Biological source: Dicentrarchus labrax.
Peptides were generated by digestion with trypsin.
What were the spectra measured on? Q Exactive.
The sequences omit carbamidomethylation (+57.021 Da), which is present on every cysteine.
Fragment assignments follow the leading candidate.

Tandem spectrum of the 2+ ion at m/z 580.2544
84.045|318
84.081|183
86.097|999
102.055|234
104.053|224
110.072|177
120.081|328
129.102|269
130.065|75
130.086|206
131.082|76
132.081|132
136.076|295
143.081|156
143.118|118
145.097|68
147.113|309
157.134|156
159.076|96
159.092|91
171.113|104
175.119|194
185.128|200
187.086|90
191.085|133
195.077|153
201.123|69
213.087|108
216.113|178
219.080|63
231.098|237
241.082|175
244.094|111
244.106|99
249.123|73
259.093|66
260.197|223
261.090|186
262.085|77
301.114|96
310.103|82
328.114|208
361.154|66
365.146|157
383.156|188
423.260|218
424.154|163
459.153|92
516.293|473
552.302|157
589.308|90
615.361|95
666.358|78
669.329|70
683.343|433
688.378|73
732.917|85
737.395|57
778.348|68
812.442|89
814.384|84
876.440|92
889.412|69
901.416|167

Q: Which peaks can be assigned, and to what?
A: y1 (147.113), y2 (260.197), y3 (423.260), y4 (552.302), y5 (683.343), y6 (814.384), y7 (901.416), b2 (259.093), y1-H2O (129.102), y1-NH3 (130.086), b2-H2O (241.082), b3-H2O (328.114), b4-H2O (459.153), a1 (102.055), a2 (231.098), internal SM-CO (191.085), internal SM (219.080), internal ME (261.090), internal MEY (424.154), immonium E-H2O (84.045), immonium K-NH3 (84.081), immonium L/I (86.097), immonium M (104.053), immonium Y (136.076)

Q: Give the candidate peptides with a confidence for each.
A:
- EESMMEYLK: very high

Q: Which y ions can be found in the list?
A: y1, y2, y3, y4, y5, y6 and y7.

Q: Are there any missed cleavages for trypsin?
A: Missed cleavages: none.